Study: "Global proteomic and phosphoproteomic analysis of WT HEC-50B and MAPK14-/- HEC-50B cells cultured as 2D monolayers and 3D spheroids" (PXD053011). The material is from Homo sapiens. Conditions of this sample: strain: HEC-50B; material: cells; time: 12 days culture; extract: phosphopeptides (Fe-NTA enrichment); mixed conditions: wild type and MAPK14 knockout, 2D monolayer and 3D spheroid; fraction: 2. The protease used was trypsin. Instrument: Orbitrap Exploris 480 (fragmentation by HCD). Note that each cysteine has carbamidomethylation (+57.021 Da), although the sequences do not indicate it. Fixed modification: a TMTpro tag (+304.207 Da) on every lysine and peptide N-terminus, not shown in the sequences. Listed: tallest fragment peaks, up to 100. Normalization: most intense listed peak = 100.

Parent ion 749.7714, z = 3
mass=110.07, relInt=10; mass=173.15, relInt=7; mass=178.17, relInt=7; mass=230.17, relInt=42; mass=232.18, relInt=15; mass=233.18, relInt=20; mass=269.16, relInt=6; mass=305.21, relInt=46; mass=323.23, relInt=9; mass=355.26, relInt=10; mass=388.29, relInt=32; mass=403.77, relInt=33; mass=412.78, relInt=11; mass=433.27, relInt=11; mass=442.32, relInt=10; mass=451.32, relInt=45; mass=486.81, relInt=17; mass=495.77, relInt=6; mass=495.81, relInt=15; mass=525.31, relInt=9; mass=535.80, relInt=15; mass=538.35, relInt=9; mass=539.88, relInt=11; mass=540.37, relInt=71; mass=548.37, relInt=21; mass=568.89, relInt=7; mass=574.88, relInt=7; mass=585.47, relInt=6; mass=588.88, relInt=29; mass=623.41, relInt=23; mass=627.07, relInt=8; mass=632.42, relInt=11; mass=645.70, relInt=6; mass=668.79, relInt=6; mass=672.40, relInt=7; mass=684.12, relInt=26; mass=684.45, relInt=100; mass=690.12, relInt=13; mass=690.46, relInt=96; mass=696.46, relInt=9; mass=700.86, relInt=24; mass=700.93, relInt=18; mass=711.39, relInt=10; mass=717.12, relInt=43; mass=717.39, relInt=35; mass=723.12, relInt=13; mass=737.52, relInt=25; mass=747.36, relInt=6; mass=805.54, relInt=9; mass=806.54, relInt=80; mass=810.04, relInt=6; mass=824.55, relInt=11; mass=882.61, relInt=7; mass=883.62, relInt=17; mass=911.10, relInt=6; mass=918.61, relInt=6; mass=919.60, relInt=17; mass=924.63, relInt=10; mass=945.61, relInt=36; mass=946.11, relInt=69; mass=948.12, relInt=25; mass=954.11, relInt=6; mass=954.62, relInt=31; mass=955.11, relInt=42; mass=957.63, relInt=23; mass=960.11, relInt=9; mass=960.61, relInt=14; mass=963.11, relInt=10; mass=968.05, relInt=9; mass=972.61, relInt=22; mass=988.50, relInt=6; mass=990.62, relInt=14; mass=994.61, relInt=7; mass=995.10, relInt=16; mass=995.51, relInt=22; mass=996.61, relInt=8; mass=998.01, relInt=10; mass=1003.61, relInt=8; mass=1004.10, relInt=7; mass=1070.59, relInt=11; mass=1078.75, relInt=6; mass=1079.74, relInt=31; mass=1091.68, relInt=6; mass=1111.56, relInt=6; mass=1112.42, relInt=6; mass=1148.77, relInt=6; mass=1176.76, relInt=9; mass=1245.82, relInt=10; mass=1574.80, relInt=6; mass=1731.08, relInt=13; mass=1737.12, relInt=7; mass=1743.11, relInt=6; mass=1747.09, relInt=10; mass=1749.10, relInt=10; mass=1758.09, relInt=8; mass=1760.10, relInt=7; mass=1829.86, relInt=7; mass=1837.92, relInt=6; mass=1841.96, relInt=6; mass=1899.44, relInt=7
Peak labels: 451.32: y(1) | 883.62: y(2) | 442.32: y(2)++ | 1079.74: y(4) | 540.37: y(4)++ | 672.40: y(6)++ | 737.52: b(1) | 1148.77: y(5)-H3PO4 | 574.88: y(5)-H3PO4++ | 1245.82: y(6)-H3PO4 | 623.41: y(6)-H3PO4++ | 806.54: b(2)-H3PO4 | 403.77: b(2)-H3PO4++ | 1070.59: b(4)-H3PO4 | 535.80: b(4)-H3PO4++ | 305.21: intact tag
Sequence: KS(+79.97)PS(+79.97)PVKK
Chance of being right: 99%
Formula: C71[13C]28H173N15[15N]8O29P2
Theoretical neutral mass: 2246.2947 Da
Share of listed intensity explained: 25%
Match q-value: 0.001
Protein: Zinc finger protein 532 (ZNF532, Q9HCE3)
Taxon: Homo sapiens
Precursor neutral mass: 2246.292 Da
Stretches of unproven order: P3-S4, P5-V6